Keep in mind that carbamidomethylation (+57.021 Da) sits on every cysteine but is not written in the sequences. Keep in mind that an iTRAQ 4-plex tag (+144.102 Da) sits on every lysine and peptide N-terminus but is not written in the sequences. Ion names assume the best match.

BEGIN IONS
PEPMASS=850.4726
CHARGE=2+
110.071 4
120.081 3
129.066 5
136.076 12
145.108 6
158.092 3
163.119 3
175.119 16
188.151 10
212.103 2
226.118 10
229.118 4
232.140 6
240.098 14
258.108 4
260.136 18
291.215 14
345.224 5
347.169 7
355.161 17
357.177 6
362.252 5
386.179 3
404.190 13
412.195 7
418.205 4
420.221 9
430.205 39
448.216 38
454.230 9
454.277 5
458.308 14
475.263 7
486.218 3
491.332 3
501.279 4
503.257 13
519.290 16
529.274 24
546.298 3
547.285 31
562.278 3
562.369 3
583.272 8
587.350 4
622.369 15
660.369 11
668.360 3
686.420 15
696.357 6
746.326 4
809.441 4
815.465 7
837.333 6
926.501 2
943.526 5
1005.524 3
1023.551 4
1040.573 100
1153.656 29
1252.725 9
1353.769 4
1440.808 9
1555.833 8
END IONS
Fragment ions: y_1 +R = 175.119, y_2 +G = 232.140, y_3 +L = 345.224, y_4 +L = 458.308, y_5 +E = 587.350, y_6 +V = 686.420, y_7 +E = 815.465, y_8 +Q = 943.526, y_9 +P = 1040.573, y_10 +L = 1153.656, y_11 +V = 1252.725, y_12 +T = 1353.769, y_13 +S = 1440.808, b_1 +D = 260.136, b_2 +S = 347.169, b_3 +T = 448.216, b_4 +V = 547.285, b_5 +L = 660.369, y_1-NH3 = 158.092, y_8-NH3 = 926.501, y_9-NH3 = 1023.551, b_3-H2O = 430.205, b_4-H2O = 529.274, a_3 = 420.221, a_4 = 519.290, internal PQ = 226.118, internal EV = 229.118, internal QE-H2O = 240.098, internal QE = 258.108, internal PQE = 355.161, internal QEV = 357.177, internal PQEV = 454.230, internal QEVE = 486.218, internal PQEVE = 583.272, internal PQEVEL = 696.357, tag ion = 145.108
Putative IDs:
  DSTVLPQEVELLGR, probability 99%
Modifications: only the fixed ones; Elemental formula: C71[13C]3H126N19[15N]O25; Monoisotopic mass: 1698.9274 Da; Share of listed intensity explained: 75%; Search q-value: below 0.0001; Order not shown by the fragments: none

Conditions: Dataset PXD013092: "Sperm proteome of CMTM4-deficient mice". Origin (species): Mus musculus. Sample details: material: sperm; itraq mix: Cmtm4 knockout and wild type. Digest: trypsin. Spectrometer: Q Exactive.